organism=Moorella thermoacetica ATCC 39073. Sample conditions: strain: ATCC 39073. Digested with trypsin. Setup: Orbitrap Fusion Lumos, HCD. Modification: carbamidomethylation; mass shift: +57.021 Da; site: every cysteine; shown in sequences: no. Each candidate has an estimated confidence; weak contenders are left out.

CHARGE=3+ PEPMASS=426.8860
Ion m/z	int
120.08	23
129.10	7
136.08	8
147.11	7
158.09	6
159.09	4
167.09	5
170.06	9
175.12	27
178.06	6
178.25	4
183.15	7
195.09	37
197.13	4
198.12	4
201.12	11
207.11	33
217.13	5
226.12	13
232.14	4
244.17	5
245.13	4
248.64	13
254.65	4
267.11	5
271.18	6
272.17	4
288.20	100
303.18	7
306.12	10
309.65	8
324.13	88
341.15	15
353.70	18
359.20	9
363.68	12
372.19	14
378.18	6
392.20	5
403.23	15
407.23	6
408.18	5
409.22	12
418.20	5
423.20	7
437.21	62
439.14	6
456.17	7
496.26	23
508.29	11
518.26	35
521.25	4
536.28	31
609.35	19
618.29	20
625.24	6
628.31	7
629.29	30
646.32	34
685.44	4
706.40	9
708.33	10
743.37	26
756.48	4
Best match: GHELVPQDDLR
Match confidence: very high, 99%
PTMs: none
Chemical formula: C54H87N17O19
Calculated mass: 1277.6364 Da
Error: -0.2 ppm
Share of listed intensity explained: 64%
Bond coverage: 9 of 10
Stretches of unproven order: G1-H2
Ion assignments: 158.09 (y1-NH3), 167.09 (a2), 175.12 (y1), 195.09 (b2), 197.13 (internal VP), 198.12 (internal PQ-CO), 226.12 (internal PQ), 267.11 (internal HE), 271.18 (y2-NH3), 288.20 (y2), 306.12 (b3-H2O), 324.13 (b3), 341.15 (internal PQD), 363.68 (y6-NH3^2+), 372.19 (y6^2+), 403.23 (y3), 409.22 (a4), 437.21 (b4), 456.17 (internal PQDD), 508.29 (a5), 518.26 (y4), 536.28 (b5), 628.31 (y5-H2O), 629.29 (y5-NH3), 646.32 (y5), 743.37 (y6)